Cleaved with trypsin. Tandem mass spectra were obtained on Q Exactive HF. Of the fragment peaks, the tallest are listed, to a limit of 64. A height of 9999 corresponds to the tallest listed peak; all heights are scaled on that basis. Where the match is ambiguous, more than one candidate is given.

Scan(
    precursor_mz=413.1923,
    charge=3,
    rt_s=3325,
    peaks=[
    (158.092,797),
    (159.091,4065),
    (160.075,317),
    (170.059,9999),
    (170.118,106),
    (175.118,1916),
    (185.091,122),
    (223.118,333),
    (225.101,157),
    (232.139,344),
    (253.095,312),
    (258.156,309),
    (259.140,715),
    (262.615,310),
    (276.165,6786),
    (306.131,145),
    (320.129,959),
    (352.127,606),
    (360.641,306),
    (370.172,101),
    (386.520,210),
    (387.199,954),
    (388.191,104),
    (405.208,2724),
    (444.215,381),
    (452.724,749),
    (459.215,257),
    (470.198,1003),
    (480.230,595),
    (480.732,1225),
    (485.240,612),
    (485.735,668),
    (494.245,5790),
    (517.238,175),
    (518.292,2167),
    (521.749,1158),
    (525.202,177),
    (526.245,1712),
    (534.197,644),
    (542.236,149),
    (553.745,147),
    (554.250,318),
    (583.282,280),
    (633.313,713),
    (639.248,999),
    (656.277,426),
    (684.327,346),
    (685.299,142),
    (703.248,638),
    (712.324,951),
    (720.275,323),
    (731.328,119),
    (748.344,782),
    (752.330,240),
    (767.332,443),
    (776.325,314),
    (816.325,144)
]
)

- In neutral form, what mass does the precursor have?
  The expression (m/z − 1.00728) × 3 evaluates to 1236.555 Da.

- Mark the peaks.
  175.118 is y1 +R | 276.165 is y2 +T | 405.208 is y3 +E | 518.292 is y4 +L | 633.313 is y5 +D | 748.344 is y6 +D | 452.724 is y7^2 +R | 526.245 is y8^2 +M[Oxidation] | 720.275 is b5 | 360.641 is b5^2 | 158.092 is y1-17 | 258.156 is y2-18 | 259.140 is y2-17 | 387.199 is y3-18 | 444.215 is y7-17^2 | 494.245 is y8-64^2 | 517.238 is y8-18^2 | 656.277 is b5-64 | 703.248 is b5-17 | 352.127 is b5-17^2 | 816.325 is b6-17 | 534.197 is int M[Oxidation]RDD | 159.091 is immonium W

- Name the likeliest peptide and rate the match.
  WM[Oxidation]RDDLETR
Est. probability: 99%

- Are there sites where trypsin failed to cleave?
  Cleavage was missed after R3, for a total of 1.

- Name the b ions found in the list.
  b5.

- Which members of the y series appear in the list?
  y1, y2, y3, y4, y5, y6, y7 and y8.

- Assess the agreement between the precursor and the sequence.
  m/z (calc) = 413.1925; error = -0.5 ppm.